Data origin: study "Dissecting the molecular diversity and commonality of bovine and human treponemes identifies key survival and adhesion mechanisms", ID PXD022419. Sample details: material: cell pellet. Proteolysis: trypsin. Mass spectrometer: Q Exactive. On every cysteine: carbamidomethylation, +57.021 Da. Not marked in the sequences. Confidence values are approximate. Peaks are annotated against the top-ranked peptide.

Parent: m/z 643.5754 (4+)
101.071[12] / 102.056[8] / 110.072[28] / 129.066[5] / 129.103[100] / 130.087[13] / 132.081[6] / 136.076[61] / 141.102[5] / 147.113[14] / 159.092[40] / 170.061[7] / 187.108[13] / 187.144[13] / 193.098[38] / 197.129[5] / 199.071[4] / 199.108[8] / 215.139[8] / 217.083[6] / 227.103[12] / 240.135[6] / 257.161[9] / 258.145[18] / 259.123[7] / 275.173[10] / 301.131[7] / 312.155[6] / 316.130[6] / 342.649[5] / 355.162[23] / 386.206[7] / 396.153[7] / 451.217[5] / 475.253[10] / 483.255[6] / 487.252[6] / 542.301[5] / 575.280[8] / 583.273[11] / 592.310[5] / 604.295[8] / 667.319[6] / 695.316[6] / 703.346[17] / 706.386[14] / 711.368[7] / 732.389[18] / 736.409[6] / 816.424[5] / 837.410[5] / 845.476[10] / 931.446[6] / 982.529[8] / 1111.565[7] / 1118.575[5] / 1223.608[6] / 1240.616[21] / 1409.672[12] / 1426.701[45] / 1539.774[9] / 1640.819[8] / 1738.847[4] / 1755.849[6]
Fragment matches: 129.103 [y1-H2O+], 136.076 [Imm-Y], 1426.701 [y11+], 159.092 [Imm-W], 193.098 [a2+], 110.072 [Imm-H], 355.162 [internal-PEQ], 1240.616 [y10+], 732.389 [y6+], 258.145 [y2-NH3+], 703.346 [b6+], 147.113 [y1+], 130.087 [y1-NH3+], 187.144 [internal-TL-CO], 227.103 [internal-PE], 101.071 [Imm-Q], 1409.672 [y11-NH3+], 583.273 [internal-PEQLD], 475.253 [y4+], 845.476 [y7+], 275.173 [y2+], 257.161 [y2-H2O+], 1539.774 [y12+], 604.295 [y5+], 982.529 [y8+], 215.139 [internal-TL], 102.056 [Imm-E], 575.280 [b5+], 199.108 [internal-PE-CO], 1640.819 [y13+], 396.153 [internal-EEH], 1111.565 [y9+], 386.206 [y3-H2O+], 1223.608 [y10-NH3+], 483.255 [y8-NH3++], 931.446 [b8+], 1755.849 [y14+], 217.083 [internal-DT], 316.130 [internal-WE], 197.129 [internal-TL-H2O], 816.424 [b7+], 199.071 [internal-DT-H2O], 1738.847 [y14-NH3+]
Candidate peptides:
  GYKPEQLDTLWEEHLKEAEQK (near certain)
Chemical formula: C115H175N29O38
Monoisotopic mass: 2570.2653 Da
Precursor mass error: +2.8 ppm
Matched intensity: 83%
Backbone bonds with an ion: 15 of 20
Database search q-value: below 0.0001
Residues the ladder does not order: G1-E5, A18-E19